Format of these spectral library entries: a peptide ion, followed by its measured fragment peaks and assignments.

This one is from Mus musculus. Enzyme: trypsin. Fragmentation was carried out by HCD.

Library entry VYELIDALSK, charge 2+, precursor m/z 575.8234
84.045 <5> = imm(E-H2O)
84.081 <13> = imm(K-NH3)
86.097 <100> = imm(L/I)
101.072 <4>
102.055 <4> = imm(E)
110.072 <10>
120.081 <32>
129.066 <3>
129.103 <32> = y1-H2O+
130.066 <3>
130.086 <8> = y1-NH3+
132.081 <5>
133.043 <3>
136.076 <38> = imm(Y)
147.113 <15> = y1+
157.134 <3> = AL-CO internal
159.092 <4>
173.128 <2> = LS-CO internal
175.119 <8>
183.114 <2> = LS-H2O internal
183.149 <7>
185.129 <3> = AL internal
185.165 <15>
186.123 <4>
187.087 <3>
187.144 <9>
199.181 <8> = LI-CO internal
201.123 <5> = LS internal
211.144 <4>
213.160 <5>
215.139 <11>
227.176 <5> = LI internal
229.118 <5> = ID internal
233.165 <12>
234.145 <6> = y2+
235.144 <24> = a2+
244.093 <3>
247.108 <3>
255.146 <4>
260.140 <5>
260.197 <3>
261.160 <5>
263.139 <8> = b2+
265.118 <4> = YE-CO internal
272.173 <5>
273.159 <5>
283.140 <5>
288.133 <3>
293.114 <3> = YE internal
300.155 <4> = IDA internal
301.154 <4>
312.193 <3>
318.182 <3>
347.230 <3> = y3+
418.267 <4> = y4+
428.262 <3>
533.293 <5> = y5+
542.282 <2>
646.373 <8> = y6+
759.463 <4> = y7+
774.425 <3>
863.440 <5>
888.505 <5> = y8+
889.456 <6>
Certainty: confident

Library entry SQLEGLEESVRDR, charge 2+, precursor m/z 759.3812
105.066 <21>
110.072 <64>
112.087 <13> = imm(R-NH3)
115.087 <14>
120.081 <29>
129.103 <58>
130.087 <15>
131.118 <17>
136.076 <47>
147.113 <36>
171.113 <12>
175.119 <100> = y1+
181.061 <10>
201.124 <18>
216.098 <89> = b2+
225.124 <11>
226.120 <11>
242.149 <27>
255.145 <54>
261.157 <10>
272.172 <91>
290.146 <11> = y2+
300.155 <19> = LEG internal
329.182 <21> = b3+
371.194 <13> = QLE internal
489.921 <16>
490.256 <14>
515.241 <39> = b5+
530.774 <57> = y9++
532.288 <26>
632.346 <11> = y5+
651.838 <12> = y11++
665.846 <15>
705.838 <19>
730.017 <24>
730.355 <25>
735.363 <11>
740.355 <12> = b7-NH3+
744.373 <21>
748.376 <11>
750.378 <31> = precursor-H2O++
752.373 <22>
790.891 <31>
858.422 <42>
872.420 <36> = y7-H2O+
880.945 <13>
881.460 <15>
979.500 <10>
988.480 <19>
1002.477 <13>
1003.484 <13>
1005.478 <15>
1014.399 <11>
1015.429 <12>
1043.512 <26> = y9-NH3+
1060.538 <14> = y9+
1115.533 <77>
1172.544 <16> = y10-NH3+
1275.486 <18>
1285.638 <13> = y11-NH3+
1331.681 <11>
1343.646 <37> = b12+
1351.627 <12>
1361.647 <10>
Certainty: confident

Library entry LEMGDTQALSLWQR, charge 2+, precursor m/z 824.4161
120.081 <100>
129.103 <47>
130.087 <17>
136.076 <92>
147.113 <26>
157.097 <11>
159.092 <10> = imm(W)
167.082 <12>
171.113 <11>
175.119 <50> = y1+
183.149 <13>
185.092 <11>
197.129 <9>
199.108 <10>
201.123 <25> = LS internal
205.098 <9>
211.145 <11>
215.139 <63> = a2+
226.119 <9>
227.102 <9>
229.118 <17>
230.114 <10> = TQ internal
235.144 <11>
243.134 <74> = b2+
261.158 <9>
262.152 <10>
272.173 <33>
275.081 <9>
278.154 <14>
283.141 <10>
298.140 <13>
303.178 <19> = y2+
304.095 <16> = MGD internal
368.160 <17>
374.210 <10>
387.133 <19>
458.168 <12>
478.271 <9>
489.257 <32> = y3+
504.268 <9>
521.230 <11>
571.252 <17>
602.342 <17> = y4+
664.343 <10>
689.375 <66> = y5+
718.326 <10>
735.378 <10>
750.419 <12>
791.376 <12>
802.460 <52> = y6+
846.392 <10>
847.397 <12>
873.496 <64> = y7+
875.520 <22>
948.458 <15>
989.567 <12>
1001.556 <30> = y8+
1067.484 <10>
1102.606 <41> = y9+
1182.518 <21>
1217.634 <16> = y10+
1261.666 <11>
1274.650 <42> = y11+
1405.692 <26> = y12+
Certainty: confident